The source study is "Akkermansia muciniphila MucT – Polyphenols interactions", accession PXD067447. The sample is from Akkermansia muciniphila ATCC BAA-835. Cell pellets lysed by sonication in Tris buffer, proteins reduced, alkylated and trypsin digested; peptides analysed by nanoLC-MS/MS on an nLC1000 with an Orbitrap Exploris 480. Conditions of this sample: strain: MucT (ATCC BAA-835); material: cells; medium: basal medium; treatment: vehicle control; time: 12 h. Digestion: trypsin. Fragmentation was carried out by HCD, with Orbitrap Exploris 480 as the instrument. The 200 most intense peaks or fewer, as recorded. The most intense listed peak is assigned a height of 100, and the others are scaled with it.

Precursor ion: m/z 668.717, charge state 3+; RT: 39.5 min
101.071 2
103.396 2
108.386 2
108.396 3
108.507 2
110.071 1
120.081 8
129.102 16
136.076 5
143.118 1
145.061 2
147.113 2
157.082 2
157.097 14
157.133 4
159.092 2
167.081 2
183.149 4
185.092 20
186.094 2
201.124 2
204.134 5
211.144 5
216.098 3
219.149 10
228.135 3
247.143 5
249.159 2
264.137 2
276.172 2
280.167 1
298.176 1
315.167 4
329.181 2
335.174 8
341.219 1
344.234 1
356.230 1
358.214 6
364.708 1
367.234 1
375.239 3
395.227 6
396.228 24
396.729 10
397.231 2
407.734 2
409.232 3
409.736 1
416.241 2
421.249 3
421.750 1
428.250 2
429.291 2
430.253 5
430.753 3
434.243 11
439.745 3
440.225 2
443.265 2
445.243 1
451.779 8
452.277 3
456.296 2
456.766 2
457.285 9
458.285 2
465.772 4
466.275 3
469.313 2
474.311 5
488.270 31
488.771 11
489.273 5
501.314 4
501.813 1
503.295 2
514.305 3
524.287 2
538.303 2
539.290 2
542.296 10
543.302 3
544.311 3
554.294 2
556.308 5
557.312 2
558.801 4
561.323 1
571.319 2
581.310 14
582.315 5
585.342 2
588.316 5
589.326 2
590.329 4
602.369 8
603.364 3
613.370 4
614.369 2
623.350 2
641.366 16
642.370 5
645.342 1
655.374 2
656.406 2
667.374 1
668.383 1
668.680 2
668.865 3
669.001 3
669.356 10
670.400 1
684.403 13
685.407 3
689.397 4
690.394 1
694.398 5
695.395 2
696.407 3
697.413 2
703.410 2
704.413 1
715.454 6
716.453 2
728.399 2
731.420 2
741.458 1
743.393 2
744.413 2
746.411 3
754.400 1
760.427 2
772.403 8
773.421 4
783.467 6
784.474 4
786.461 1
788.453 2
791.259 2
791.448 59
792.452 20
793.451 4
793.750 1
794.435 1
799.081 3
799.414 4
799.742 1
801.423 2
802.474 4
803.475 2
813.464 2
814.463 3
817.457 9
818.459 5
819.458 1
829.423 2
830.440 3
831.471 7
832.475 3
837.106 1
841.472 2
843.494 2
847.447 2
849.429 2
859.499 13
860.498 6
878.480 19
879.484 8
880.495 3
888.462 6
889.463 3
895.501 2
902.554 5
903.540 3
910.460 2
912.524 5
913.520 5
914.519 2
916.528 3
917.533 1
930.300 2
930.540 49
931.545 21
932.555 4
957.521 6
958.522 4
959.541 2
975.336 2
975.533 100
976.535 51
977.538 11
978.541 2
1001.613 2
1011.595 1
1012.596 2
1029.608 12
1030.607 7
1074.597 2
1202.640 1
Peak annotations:
y1 +K: 147.113
y2 +G: 204.134
y3 +M: 335.174
y4 +V: 434.243
y5 +F: 581.310
y6 +L: 694.398
y7 +P: 791.448
y7++: 396.228
y8 +S: 878.480
y8++: 439.745
y9 +P: 975.533
y9++: 488.270
y10 +V: 1074.597
b2 +VF: 247.143
b3 +K: 375.239
b4 +V: 474.311
b5 +Q: 602.369
b6 +I: 715.454
b7 +S: 802.474
b8 +G: 859.499
b8++: 430.253
b9 +A: 930.540
b9++: 465.772
b10 +V: 1029.608
y1-H2O: 129.102
y9-H2O: 957.521
b3-NH3: 358.214
b4-H2O: 456.296
b4-NH3: 457.285
b5-NH3: 585.342
b8-H2O++: 421.249
b9-H2O: 912.524
b9-NH3: 913.520
b9-H2O++: 456.766
b10-H2O: 1011.595
b14-H2O++: 703.410
a2: 219.149
a10: 1001.613
int SG: 145.061
int PS-CO: 157.097
int PS-H2O: 167.081
int PL-CO: 183.149
int PS: 185.092
int IS: 201.124
int PL: 211.144
int SGA: 216.098
int VQ: 228.135
int FK: 276.172
int SPL-H2O: 280.167
int SPL: 298.176
int SGAV: 315.167
int QIS: 329.181
int VQI: 341.219
int KVQ: 356.230
int PSPL: 395.227
int VQIS: 428.250
int SPLF: 445.243
int KVQI: 469.313
int FKVQ: 503.295
int PSPLF: 542.296
int PSPLFV: 641.366
int PLFVMG: 645.342
imm Q: 101.071
imm F: 120.081
int PS isotope: 186.094
y7++ isotope: 396.729
y7++ 2nd isotope: 397.231
b8-H2O++ isotope: 421.750
b8++ isotope: 430.753
b4-NH3 isotope: 458.285
b9++ isotope: 466.275
y9++ isotope: 488.771
y9++ 2nd isotope: 489.273
int PSPLF isotope: 543.302
y5 isotope: 582.315
int PSPLFV isotope: 642.370
y6 isotope: 695.395
b6 isotope: 716.453
y7 isotope: 792.452
y7 2nd isotope: 793.451
b7 isotope: 803.475
b8 isotope: 860.498
y8 isotope: 879.484
y8 2nd isotope: 880.495
b9-NH3 isotope: 914.519
b9 isotope: 931.545
b9 2nd isotope: 932.555
y9-H2O isotope: 958.522
y9 isotope: 976.535
y9 2nd isotope: 977.538
y9 3rd isotope: 978.541
b10 isotope: 1030.607
Best hit: VFKVQISGAVPSPLFVMGK
Assignment confidence: high, 99%
Formula: C95H154N22O23S | Explained intensity: 73% | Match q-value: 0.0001 | Protein: Peptidase M60 domain-containing protein (Amuc_1514, B2ULE8) | Neutral mass: 2003.129 Da | Order not fixed by the main ion series: V1-F2